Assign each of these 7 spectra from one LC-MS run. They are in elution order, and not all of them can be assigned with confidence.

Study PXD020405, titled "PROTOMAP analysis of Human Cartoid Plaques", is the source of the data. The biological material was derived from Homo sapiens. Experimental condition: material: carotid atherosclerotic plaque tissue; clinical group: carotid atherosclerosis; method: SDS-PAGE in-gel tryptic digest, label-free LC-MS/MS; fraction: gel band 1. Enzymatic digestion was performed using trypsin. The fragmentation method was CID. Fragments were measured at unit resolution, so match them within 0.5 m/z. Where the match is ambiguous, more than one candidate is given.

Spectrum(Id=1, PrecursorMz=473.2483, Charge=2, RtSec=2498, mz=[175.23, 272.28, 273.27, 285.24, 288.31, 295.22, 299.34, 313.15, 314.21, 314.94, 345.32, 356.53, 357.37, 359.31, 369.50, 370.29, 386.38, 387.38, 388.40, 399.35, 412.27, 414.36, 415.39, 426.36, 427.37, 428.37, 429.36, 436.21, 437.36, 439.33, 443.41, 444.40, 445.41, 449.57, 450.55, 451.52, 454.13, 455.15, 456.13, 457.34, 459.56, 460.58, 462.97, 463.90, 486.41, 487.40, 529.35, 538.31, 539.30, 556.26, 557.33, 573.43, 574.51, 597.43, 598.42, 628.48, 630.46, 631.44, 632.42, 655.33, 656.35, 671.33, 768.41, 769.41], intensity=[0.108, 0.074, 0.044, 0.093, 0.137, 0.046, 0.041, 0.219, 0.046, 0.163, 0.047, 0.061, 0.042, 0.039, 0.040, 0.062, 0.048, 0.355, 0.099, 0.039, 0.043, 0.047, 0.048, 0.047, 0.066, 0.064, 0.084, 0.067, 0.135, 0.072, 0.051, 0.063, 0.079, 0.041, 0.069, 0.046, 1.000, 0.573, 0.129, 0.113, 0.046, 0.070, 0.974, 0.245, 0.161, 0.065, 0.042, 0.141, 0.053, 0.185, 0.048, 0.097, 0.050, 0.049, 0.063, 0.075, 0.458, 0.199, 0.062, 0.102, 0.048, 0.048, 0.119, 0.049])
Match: no confident match

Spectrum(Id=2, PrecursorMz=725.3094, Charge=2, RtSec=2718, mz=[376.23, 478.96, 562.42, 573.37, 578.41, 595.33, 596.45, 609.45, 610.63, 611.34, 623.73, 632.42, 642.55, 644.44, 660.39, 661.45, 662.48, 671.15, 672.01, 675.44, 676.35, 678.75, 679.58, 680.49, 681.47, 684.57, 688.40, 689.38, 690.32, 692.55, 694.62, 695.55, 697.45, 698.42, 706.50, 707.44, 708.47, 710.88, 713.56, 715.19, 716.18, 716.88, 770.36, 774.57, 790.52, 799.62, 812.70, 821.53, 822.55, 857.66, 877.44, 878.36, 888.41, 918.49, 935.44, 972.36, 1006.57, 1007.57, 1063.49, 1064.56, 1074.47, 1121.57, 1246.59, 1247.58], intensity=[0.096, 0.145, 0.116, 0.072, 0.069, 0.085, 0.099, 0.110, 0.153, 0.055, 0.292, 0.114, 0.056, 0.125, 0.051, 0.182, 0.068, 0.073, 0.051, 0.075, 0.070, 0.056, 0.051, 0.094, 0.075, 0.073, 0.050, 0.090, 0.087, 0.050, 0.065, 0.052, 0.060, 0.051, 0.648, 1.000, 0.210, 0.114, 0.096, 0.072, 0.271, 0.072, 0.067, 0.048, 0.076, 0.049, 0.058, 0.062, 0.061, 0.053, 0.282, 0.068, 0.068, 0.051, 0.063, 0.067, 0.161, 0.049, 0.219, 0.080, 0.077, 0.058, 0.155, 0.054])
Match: ADAEGESDLE(+57.02)NSR (90%)
Source protein: Talin-1 (TLN1, Q9Y490)
What each peak is: 376.23 = y3 | 562.42 = y4 | 675.44 = y5 | 790.52 = y6 | 877.44 = y7 | 1006.57 = y8 | 1063.49 = y9 | 632.42 = y11++ | 573.37 = b6 | 660.39 = b7 | 888.41 = b9 | 1074.47 = b10 | 1246.59 = y11-NH3 | 716.18 = prec-H2O++ | 878.36 = y7 isotope | 1007.57 = y8 isotope | 1064.56 = y9 isotope

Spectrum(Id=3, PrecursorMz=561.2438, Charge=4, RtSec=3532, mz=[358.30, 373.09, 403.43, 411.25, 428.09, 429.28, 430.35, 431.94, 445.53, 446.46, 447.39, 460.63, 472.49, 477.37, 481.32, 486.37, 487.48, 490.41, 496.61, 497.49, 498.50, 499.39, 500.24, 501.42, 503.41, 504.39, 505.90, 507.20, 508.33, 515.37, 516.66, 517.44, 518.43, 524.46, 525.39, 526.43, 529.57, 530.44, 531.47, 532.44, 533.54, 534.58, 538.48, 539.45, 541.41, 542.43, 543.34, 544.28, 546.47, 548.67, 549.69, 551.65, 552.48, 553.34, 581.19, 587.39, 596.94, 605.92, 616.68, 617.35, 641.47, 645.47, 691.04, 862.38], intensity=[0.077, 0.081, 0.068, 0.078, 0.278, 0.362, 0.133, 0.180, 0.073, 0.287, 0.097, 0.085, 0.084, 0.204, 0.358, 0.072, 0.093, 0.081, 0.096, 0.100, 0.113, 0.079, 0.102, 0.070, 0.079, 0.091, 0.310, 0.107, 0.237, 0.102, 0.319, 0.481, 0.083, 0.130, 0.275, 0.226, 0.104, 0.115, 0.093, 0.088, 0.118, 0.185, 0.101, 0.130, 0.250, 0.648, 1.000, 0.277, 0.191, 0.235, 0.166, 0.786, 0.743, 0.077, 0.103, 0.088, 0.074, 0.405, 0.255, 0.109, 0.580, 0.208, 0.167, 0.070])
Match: C(+57.02)HC(+57.02)SPGYVAEAGPPHC(+57.02)TAKE(+14.02) (20%); or C(+57.02)HC(+57.02)SPGYVAEAGPPHC(+57.02)TAK(+14.02)E (15%)
What each peak is for the first candidate: 505.90 = y9++ | 541.41 = y10++ | 605.92 = y11++ | 641.47 = y12++ | 691.04 = y13++ | 862.38 = b7 | 431.94 = b7++ | 481.32 = b8++ | 516.66 = b9++ | 581.19 = b10++ | 616.68 = b11++ | 645.47 = b12++ | 596.94 = y11-H2O++

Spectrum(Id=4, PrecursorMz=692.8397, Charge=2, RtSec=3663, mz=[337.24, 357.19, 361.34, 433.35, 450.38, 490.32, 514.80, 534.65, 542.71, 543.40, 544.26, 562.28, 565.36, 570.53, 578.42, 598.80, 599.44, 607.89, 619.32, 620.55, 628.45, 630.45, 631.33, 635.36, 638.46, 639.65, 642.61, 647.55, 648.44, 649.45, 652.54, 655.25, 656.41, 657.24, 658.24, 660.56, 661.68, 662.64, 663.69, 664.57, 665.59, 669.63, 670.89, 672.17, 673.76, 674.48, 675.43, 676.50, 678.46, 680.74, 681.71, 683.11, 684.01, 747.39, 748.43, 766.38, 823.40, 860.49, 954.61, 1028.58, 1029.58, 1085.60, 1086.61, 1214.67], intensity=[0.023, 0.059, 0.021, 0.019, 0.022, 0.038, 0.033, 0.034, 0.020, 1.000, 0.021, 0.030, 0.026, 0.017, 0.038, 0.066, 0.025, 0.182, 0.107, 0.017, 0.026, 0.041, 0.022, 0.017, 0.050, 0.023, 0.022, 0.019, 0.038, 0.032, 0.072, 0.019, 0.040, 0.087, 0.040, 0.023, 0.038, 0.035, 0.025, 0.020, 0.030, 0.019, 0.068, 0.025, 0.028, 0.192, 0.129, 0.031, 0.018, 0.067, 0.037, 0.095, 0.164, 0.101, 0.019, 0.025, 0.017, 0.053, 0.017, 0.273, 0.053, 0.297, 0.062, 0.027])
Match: AVEPQLQEEE(+57.02)R (50%); or AVEPQLQEE(+57.02)ER (15%); or AVEPQLQE(+57.02)EER (10%)
What each peak is for the first candidate: 361.34 = y2 | 490.32 = y3 | 619.32 = y4 | 747.39 = y5 | 860.49 = y6 | 1085.60 = y8 | 543.40 = y8++ | 1214.67 = y9 | 607.89 = y9++ | 657.24 = y10++ | 638.46 = b6 | 766.38 = b7 | 684.01 = prec-H2O++ | 639.65 = b6 isotope | 1086.61 = y8 isotope

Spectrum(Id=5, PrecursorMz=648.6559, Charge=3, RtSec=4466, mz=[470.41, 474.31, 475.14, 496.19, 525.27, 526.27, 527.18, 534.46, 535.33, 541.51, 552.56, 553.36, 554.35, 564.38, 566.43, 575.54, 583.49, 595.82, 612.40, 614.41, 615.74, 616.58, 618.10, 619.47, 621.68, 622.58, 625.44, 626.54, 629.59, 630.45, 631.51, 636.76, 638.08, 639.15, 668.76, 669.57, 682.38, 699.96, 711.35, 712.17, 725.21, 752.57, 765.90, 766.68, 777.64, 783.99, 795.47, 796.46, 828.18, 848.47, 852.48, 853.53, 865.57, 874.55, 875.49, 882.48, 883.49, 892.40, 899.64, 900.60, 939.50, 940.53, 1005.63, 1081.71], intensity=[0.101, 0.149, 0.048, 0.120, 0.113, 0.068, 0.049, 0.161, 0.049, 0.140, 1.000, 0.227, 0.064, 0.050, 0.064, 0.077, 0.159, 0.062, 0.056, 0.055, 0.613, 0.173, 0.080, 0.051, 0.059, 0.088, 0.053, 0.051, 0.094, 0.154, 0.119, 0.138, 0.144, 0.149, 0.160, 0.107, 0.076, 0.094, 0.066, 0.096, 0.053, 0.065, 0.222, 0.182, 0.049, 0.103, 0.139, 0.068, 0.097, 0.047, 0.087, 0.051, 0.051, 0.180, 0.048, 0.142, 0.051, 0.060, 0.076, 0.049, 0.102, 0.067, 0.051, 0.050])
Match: VPGHEDGVTISGLEPD(+57.02)HK (20%); or VPGHEDGVTISGLEPDH(+57.02)K (20%); or VPGHEDGVTISGLE(+57.02)PDHK (15%); or VPGHED(+57.02)GVTISGLEPDHK (5%)
What each peak is for the first candidate: 682.38 = y5 | 795.47 = y6 | 852.48 = y7 | 939.50 = y8 | 470.41 = y8++ | 583.49 = y16+++ | 615.74 = y17+++ | 892.40 = b9 | 1005.63 = b10 | 575.54 = b12++ | 899.64 = b17++ | 874.55 = y16++ or b9-H2O | 796.46 = y6 isotope | 853.53 = y7 isotope | 940.53 = y8 isotope

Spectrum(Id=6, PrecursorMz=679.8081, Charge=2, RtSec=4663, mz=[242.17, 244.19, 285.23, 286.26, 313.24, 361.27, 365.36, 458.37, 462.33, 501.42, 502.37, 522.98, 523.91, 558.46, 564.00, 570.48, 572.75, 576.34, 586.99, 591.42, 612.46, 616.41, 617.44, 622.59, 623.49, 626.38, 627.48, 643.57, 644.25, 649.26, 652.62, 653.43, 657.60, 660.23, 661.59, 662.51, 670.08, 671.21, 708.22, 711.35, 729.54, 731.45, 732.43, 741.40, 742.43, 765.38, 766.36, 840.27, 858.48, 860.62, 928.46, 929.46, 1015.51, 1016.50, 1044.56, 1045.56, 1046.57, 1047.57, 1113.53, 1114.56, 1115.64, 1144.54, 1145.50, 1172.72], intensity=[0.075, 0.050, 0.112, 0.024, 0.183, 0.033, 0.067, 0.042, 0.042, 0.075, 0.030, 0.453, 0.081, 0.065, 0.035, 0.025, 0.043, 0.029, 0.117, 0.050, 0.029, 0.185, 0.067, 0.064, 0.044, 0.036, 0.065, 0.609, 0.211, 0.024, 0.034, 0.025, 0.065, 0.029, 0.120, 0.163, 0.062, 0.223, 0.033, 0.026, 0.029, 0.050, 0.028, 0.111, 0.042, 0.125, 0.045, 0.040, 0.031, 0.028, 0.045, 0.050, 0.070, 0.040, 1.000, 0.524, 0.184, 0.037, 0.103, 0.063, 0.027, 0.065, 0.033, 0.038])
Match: LTESYC(+71.04)ETWR (35%)
What each peak is: 361.27 = y2 | 462.33 = y3 | 591.42 = y4 | 765.38 = y5 | 928.46 = y6 | 1015.51 = y7 | 1144.54 = y8 | 576.34 = b5-H2O | 766.36 = y5 isotope | 1016.50 = y7 isotope | 1145.50 = y8 isotope

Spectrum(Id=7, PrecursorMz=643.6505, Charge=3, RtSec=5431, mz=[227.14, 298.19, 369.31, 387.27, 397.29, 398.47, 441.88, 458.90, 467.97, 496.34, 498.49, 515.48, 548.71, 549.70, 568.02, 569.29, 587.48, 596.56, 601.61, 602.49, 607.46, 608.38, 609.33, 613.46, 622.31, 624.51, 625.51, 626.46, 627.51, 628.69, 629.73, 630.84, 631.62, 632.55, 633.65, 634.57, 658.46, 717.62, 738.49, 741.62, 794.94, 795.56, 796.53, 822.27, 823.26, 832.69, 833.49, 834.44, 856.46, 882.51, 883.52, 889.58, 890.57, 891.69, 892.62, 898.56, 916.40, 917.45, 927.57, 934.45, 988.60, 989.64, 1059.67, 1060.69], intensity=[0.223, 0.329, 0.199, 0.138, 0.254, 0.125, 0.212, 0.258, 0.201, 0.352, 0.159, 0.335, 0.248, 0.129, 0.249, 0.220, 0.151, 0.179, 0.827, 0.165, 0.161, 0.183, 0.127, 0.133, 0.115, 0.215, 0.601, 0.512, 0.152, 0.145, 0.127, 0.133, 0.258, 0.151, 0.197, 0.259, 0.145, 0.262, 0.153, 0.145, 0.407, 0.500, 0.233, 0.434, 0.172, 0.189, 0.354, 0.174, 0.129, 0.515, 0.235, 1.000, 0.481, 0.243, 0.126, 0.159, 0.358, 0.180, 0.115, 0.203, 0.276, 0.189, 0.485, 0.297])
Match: (+27.99)-VPGHEEGVTISGLEPDHK (70%)
What each peak is: 496.34 = y4 | 625.51 = y5 | 738.49 = y6 | 795.56 = y7 | 882.51 = y8 | 441.88 = y8++ | 498.49 = y9++ | 569.29 = y16+++ | 601.61 = y17+++ | 833.49 = b8 | 934.45 = b9 | 467.97 = b9++ | 568.02 = b11++ | 596.56 = b12++ | 717.62 = b14++ | 607.46 = y5-H2O | 608.38 = y5-NH3 | 515.48 = b10-H2O++ | 587.48 = b12-H2O++ | 796.53 = y7 isotope | 834.44 = b8 isotope | 883.52 = y8 isotope